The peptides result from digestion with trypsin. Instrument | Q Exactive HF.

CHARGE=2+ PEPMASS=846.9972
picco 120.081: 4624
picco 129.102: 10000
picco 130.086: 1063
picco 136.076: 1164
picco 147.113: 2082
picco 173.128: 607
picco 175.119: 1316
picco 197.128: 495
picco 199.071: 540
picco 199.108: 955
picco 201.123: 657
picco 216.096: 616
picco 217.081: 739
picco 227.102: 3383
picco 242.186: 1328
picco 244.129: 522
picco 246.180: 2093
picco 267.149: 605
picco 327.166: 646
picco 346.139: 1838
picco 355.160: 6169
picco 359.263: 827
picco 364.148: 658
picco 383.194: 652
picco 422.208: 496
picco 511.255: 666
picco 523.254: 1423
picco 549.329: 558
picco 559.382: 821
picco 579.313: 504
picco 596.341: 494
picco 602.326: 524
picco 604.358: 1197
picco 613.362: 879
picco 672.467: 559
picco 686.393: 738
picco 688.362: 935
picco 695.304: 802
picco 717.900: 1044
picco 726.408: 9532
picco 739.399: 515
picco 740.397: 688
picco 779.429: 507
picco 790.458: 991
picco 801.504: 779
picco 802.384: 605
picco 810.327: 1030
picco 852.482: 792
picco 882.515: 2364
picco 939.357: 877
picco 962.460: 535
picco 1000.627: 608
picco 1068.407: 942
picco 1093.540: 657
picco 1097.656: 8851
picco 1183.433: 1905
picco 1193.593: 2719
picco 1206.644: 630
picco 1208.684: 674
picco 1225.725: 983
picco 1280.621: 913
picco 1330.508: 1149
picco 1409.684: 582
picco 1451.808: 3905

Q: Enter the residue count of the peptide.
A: Length: 15 residues.

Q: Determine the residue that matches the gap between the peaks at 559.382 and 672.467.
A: Difference 113.085, in line with leucine or isoleucine (L/I) (residue mass 113.084).

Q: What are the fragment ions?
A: 129.102 is y1-18; 130.086 is y1-17; 147.113 is y1; 173.128 is int. LS-28; 199.108 is int. PE-28; 201.123 is int. LS; 227.102 is int. PE; 242.186 is b2; 246.180 is y2; 355.160 is int. PEQ; 359.263 is y3; 523.254 is int. PEQPA; 549.329 is y10(2+); 559.382 is y5; 579.313 is b5-17; 596.341 is b5; 602.326 is b11-18(2+); 604.358 is y11-18(2+); 613.362 is y11(2+); 672.467 is y6; 717.900 is y13-17(2+); 726.408 is y13(2+); 790.458 is y14(2+); 801.504 is y7; 1097.656 is y10; 1208.684 is y11-17; 1225.725 is y11; 1451.808 is y13

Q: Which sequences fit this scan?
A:
1. LKPEQPAQELSLIVK, probability 99%

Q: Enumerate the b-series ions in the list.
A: b2 and b5.

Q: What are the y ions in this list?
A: y1, y2, y3, y5, y6, y7, y10, y11, y13 and y14.

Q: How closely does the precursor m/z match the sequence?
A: Since the calculated m/z is 846.9984, the error works out to -1.4 ppm.